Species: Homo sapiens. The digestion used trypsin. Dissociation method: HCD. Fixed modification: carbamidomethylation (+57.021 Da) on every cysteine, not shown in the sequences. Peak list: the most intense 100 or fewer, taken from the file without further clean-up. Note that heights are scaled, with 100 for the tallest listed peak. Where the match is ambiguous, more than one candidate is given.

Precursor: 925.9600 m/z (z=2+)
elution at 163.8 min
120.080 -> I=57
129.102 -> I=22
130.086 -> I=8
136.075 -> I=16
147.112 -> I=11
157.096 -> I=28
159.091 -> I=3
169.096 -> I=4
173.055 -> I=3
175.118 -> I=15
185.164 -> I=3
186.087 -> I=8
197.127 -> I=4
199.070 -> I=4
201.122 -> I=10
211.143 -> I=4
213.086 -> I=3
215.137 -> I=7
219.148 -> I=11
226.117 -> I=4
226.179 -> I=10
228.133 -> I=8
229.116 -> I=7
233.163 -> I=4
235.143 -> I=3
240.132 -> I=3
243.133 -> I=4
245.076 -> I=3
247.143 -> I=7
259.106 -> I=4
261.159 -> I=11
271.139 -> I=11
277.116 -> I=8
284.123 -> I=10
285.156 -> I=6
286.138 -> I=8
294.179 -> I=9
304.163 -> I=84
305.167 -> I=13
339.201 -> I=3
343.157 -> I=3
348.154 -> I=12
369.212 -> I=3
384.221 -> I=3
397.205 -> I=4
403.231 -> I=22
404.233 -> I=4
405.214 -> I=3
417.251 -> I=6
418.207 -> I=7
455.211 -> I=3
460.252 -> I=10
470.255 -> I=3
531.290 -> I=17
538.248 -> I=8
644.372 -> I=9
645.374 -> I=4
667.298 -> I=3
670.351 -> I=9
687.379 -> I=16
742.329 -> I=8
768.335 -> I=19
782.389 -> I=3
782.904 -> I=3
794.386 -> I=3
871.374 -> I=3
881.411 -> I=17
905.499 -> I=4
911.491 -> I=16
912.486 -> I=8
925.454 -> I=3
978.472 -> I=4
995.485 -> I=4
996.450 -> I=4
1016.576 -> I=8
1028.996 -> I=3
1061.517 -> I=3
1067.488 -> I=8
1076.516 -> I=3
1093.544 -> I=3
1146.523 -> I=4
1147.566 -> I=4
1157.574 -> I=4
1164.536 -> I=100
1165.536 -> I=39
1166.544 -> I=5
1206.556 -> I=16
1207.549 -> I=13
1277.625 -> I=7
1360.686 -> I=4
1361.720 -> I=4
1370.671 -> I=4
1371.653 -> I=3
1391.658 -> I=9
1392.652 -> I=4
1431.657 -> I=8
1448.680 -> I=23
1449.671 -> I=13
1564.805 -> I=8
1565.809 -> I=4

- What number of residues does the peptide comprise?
  Length: 16 residues.

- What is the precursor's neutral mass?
  1849.905 Da, where the mass equals 2 times (m/z − 1.00728).

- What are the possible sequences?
  [+43.0058]-LFVGNLPADITEDEFK
Conf.: 99%

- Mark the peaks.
  imm(F)	120.080
a1	129.102
y1-NH3	130.086
y1	147.112
b1	157.096
PA internal	169.096
IT-H2O internal	197.127
DI-CO internal	201.122
LP internal	211.143
IT internal	215.137
FV-CO internal	219.148
NL internal	228.133
DI internal	229.116
ED internal	245.076
FV internal	247.143
EF-H2O internal	259.106
VGN internal	271.139
EF internal	277.116
PAD internal	284.123
GNL internal	285.156
y2	294.179
b2	304.163
b2 isotope	305.167
VGNL internal	384.221
LPAD internal	397.205
b3	403.231
b3 isotope	404.233
y3-H2O	405.214
FVGN internal	418.207
b4	460.252
y4	538.248
y5	667.298
b6-NH3	670.351
b6	687.379
y6	768.335
y7	881.411
y8	996.450
y9	1067.488
y10-H2O	1146.523
y10	1164.536
y10 isotope	1165.536
y10 2nd isotope	1166.544
y11	1277.625
y12	1391.658
y12 isotope	1392.652
y13-NH3	1431.657
y13	1448.680
y13 isotope	1449.671